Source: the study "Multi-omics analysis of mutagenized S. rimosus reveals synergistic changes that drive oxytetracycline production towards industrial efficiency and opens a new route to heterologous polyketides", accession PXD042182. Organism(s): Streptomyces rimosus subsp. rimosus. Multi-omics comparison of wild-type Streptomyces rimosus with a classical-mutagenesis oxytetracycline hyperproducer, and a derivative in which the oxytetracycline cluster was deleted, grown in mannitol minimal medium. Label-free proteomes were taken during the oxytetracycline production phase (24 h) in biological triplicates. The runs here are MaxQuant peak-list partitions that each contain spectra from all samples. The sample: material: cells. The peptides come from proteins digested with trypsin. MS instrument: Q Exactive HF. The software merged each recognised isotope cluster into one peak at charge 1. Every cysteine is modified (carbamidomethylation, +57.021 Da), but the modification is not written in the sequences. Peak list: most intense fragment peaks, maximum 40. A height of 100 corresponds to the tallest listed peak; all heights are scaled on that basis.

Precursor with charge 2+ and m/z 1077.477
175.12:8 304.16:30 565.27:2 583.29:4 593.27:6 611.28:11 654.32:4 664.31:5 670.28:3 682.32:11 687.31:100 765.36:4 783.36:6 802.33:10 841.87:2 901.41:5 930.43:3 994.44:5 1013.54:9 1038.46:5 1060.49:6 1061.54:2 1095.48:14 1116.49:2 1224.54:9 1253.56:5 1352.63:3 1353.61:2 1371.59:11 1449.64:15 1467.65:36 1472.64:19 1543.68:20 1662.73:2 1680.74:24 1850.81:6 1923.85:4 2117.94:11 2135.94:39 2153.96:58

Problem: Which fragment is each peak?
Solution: y1 = 175.12 | y2 = 304.16 | y6 = 687.31 | y7 = 802.33 | y8 = 901.41 | y9 = 1038.46 | y10 = 1095.48 | y11 = 1224.54 | y12 = 1371.59 | y13 = 1472.64 | y14 = 1543.68 | y15 = 1680.74 | y18 = 1923.85 | b6 = 611.28 | b7 = 682.32 | b8 = 783.36 | b9 = 930.43 | b11 = 1116.49 | b12 = 1253.56 | b13 = 1352.63 | b14 = 1467.65 | b18 = 1850.81 | y6-NH3 = 670.28 | y15-H2O = 1662.73 | b6-H2O = 593.27 | b7-H2O = 664.31 | b8-H2O = 765.36 | b14-H2O = 1449.64 | a6 = 583.29 | a7 = 654.32 | parent = 2153.96

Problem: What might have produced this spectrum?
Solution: ETSGVHATFEGHVDPNGDER 99%